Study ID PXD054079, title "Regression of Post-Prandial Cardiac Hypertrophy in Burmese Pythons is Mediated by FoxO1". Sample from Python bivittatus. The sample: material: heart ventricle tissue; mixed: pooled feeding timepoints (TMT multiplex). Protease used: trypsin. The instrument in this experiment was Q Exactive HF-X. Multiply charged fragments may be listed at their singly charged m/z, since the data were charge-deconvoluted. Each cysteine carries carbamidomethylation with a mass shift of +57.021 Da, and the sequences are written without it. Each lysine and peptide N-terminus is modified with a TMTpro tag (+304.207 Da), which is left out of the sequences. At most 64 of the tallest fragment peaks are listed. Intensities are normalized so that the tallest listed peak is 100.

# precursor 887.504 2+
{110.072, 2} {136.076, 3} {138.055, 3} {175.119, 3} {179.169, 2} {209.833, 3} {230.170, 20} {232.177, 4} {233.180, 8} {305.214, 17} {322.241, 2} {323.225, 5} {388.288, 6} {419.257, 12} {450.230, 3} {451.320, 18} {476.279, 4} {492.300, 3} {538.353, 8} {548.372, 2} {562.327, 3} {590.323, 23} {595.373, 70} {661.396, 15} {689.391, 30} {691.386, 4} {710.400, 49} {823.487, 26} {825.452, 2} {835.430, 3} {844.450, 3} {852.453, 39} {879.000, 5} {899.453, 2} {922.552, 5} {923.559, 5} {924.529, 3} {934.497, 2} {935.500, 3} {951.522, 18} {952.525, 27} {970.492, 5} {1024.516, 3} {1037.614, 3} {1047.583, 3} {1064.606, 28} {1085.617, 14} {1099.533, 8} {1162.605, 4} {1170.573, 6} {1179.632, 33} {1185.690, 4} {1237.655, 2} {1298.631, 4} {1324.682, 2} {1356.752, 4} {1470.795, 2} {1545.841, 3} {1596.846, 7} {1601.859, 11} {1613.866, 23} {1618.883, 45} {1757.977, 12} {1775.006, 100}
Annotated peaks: 136.076: imm. Y | 305.214: whole tag | 419.257: b(1) | 451.320: y(1) | 476.279: b(2) | 538.353: y(2) | 562.327: a(3) | 590.323: b(3) | 595.373: y(3) | 661.396: a(4) | 689.391: b(4) | 710.400: y(4) | 823.487: y(5) | 835.430: b(5)-NH3 | 852.453: b(5) | 922.552: y(6) | 923.559: y(6) 13C | 934.497: b(6)-NH3 | 951.522: b(6) | 1047.583: b(7)-NH3 | 1064.606: b(7) | 1085.617: y(7) | 1162.605: b(8)-NH3 | 1179.632: b(8)
Peptide matches:
1. NGNVYVLN[Deamidated]GSK - firm
Mods: deamidation on N8
Monoisotopic mass: 1772.9918 Da
Intensity explained: 55%
Backbone bonds with an ion: 10 of 10
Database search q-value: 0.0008
Protein match: Isobutyryl-CoA dehydrogenase, mitochondrial (ACAD8, A0A9F2NC77)
Protein's organism: Python bivittatus
Measured neutral mass: 1772.993 Da
Order not fixed by the main ion series: none